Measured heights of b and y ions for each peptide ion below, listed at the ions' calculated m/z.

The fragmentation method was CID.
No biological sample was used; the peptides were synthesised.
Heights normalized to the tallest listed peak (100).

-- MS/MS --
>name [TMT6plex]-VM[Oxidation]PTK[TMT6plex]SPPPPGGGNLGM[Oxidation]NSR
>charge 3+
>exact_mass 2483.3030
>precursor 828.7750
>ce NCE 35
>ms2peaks
[516.320, 2] b5^2+; [559.836, 5] b6^2+; [586.777, 2] y12^2+; [635.304, 2] y13^2+; [683.830, 6] y14^2+; [807.378, 100] y7;
[810.963, 2] b12^2+; [1005.025, 1] y18^2+; [1118.664, 2] b6; [1172.548, 1] y12; [1269.600, 1] y13; [1366.653, 1] y14

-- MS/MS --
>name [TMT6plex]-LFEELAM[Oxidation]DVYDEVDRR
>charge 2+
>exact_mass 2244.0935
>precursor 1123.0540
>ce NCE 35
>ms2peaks
[331.220, 17] y2; [343.254, 6] b1; [490.323, 22] b2; [545.315, 6] y4; [619.365, 22] b3; [657.293, 11] y10^2+;
[674.358, 86] y5; [692.812, 6] y11^2+; [748.408, 19] b4; [749.354, 25] y12^2+; [789.385, 19] y6; [813.875, 14] y13^2+;
[861.492, 22] b5; [878.396, 11] y14^2+; [932.529, 44] b6; [952.448, 19] y7; [1035.998, 31] b15^2+; [1051.517, 89] y8;
[1079.564, 64] b7; [1166.544, 6] y9; [1194.591, 67] b8; [1293.660, 14] b9; [1384.616, 17] y11; [1456.723, 25] b10;
[1497.700, 11] y12; [1571.750, 100] b11; [1626.743, 3] y13; [1700.793, 6] b12; [1755.785, 6] y14; [1799.861, 3] b13;
[1914.888, 61] b14

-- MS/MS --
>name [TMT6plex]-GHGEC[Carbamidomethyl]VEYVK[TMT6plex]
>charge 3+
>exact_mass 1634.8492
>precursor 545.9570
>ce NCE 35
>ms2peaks
[305.661, 4] b4^2+; [319.707, 2] y3^2+; [376.276, 57] y1; [384.229, 1] y4^2+; [385.676, 25] b5^2+; [424.251, 4] b2;
[433.763, 3] y5^2+; [435.210, 27] b6^2+; [475.344, 45] y2; [481.272, 2] b3; [499.732, 100] b7^2+; [513.778, 5] y6^2+;
[581.263, 87] b8^2+; [610.315, 6] b4; [630.798, 26] b9^2+; [638.407, 48] y3; [767.450, 29] y4; [770.345, 4] b5;
[866.518, 3] y5; [869.414, 5] b6; [998.456, 3] b7

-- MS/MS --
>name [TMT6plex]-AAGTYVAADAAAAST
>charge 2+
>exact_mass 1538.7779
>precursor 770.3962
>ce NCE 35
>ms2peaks
[693.377, 14] b5; [748.347, 100] y9; [792.445, 29] b6; [863.482, 14] b7; [934.520, 29] b8; [1049.547, 29] b9;
[1120.584, 29] b10; [1191.621, 57] b11; [1262.658, 43] b12; [1333.695, 14] b13

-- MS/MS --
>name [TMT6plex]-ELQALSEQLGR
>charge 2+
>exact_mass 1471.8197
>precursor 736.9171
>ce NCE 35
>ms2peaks
[232.140, 4] y2; [345.224, 13] y3; [359.213, 73] b1; [472.297, 49] b2; [473.283, 76] y4; [600.355, 78] b3;
[602.326, 16] y5; [671.393, 87] b4; [689.358, 61] y6; [784.477, 91] b5; [802.442, 41] y7; [871.509, 35] b6;
[873.479, 78] y8; [1000.551, 63] b7; [1001.537, 86] y9; [1114.621, 100] y10; [1128.610, 39] b8; [1241.694, 18] b9;
[1298.715, 21] b10

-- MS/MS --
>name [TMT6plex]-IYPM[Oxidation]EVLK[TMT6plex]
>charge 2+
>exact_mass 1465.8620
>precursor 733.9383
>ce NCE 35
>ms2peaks
[343.254, 63] b1; [359.239, 2] y4^2+; [376.276, 33] y1; [432.757, 3] y5^2+; [481.283, 8] y6^2+; [489.360, 22] y2;
[506.318, 100] b2; [562.815, 25] y7^2+; [588.428, 24] y3; [603.370, 12] b3; [717.471, 12] y4; [750.406, 1] b4;
[864.506, 3] y5; [879.448, 15] b5; [961.559, 63] y6; [978.517, 11] b6; [1091.601, 13] b7; [1124.622, 47] y7

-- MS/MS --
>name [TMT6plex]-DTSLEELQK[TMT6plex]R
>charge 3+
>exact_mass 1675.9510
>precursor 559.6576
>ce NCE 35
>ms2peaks
[175.119, 7] y1; [266.692, 1] y2^2+; [330.721, 3] y3^2+; [345.197, 14] b1; [387.263, 100] y4^2+; [446.245, 5] b2;
[451.785, 83] y5^2+; [516.306, 7] y6^2+; [532.377, 2] y2; [533.277, 14] b3; [572.848, 4] y7^2+; [616.364, 15] y8^2+;
[646.361, 23] b4; [660.435, 3] y3; [666.888, 59] y9^2+; [751.927, 54] b9^2+; [773.519, 5] y4; [775.404, 63] b5;
[902.562, 2] y5; [904.446, 61] b6; [1017.530, 5] b7; [1031.605, 1] y6; [1145.589, 3] b8

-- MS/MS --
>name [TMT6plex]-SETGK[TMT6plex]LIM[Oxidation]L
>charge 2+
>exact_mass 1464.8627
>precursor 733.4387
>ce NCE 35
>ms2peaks
[279.137, 2] y2; [317.202, 4] b1; [392.221, 1] y3; [446.245, 13] b2; [481.290, 14] b5^2+; [537.832, 59] b6^2+;
[547.292, 4] b3; [594.374, 100] b7^2+; [604.314, 4] b4; [667.891, 40] b8^2+; [862.563, 5] y5; [919.585, 4] y6;
[961.572, 4] b5; [1020.632, 10] y7; [1074.656, 4] b6; [1149.675, 3] y8; [1187.740, 5] b7

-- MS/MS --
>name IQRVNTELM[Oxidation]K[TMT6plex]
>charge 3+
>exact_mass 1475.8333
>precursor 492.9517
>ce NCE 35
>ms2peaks
[242.150, 5] b2; [262.159, 19] y2^2+; [306.185, 2] b5^2+; [318.701, 64] y3^2+; [356.709, 4] b6^2+; [376.276, 67] y1;
[383.223, 7] y4^2+; [398.251, 11] b3; [421.230, 50] b7^2+; [433.746, 18] y5^2+; [477.772, 33] b8^2+; [497.319, 3] b4;
[523.311, 100] y2; [540.302, 4] y7^2+; [551.290, 24] b9^2+; [611.362, 14] b5; [618.353, 40] y8^2+; [636.395, 40] y3;
[682.382, 14] y9^2+; [712.410, 8] b6; [765.438, 2] y4; [841.453, 39] b7; [954.537, 8] b8

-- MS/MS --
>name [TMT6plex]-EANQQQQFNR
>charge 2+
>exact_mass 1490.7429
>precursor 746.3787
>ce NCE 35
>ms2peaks
[289.162, 6] y2; [359.213, 62] b1; [430.250, 29] b2; [436.230, 14] y3; [474.736, 2] y7^2+; [544.293, 41] b3;
[564.289, 24] y4; [672.351, 49] b4; [692.347, 91] y5; [800.410, 61] b5; [820.406, 27] y6; [928.469, 60] b6;
[948.465, 28] y7; [1056.527, 66] b7; [1062.508, 57] y8; [1133.545, 100] y9; [1203.596, 29] b8; [1317.639, 41] b9

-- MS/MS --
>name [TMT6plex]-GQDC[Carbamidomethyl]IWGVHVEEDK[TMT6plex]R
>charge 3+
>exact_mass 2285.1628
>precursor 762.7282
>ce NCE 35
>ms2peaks
[266.692, 65] y2^2+; [287.192, 3] b1; [324.206, 8] y3^2+; [388.727, 13] y4^2+; [415.250, 7] b2; [453.248, 2] y5^2+;
[502.782, 6] y6^2+; [530.277, 51] b3; [532.377, 64] y2; [571.312, 30] y7^2+; [620.846, 9] y8^2+; [641.814, 43] b9^2+;
[647.404, 9] y3; [649.357, 24] y9^2+; [690.308, 17] b4; [691.348, 23] b10^2+; [742.396, 64] y10^2+; [755.869, 4] b11^2+;
[776.446, 7] y4; [798.938, 2] y11^2+; [803.392, 23] b5; [820.390, 10] b12^2+; [877.904, 39] b13^2+; [878.954, 100] y12^2+;
[905.489, 18] y5; [936.467, 15] y13^2+; [989.471, 13] b6; [1000.497, 4] y14^2+; [1004.557, 15] y6; [1046.493, 21] b7;
[1056.533, 49] b14^2+; [1141.616, 13] y7; [1145.561, 38] b8; [1282.620, 1] b9; [1297.706, 4] y9; [1381.688, 3] b10;
[1483.786, 1] y10; [1510.731, 8] b11; [1596.870, 2] y11; [1639.774, 3] b12; [1754.801, 33] b13; [1756.900, 7] y12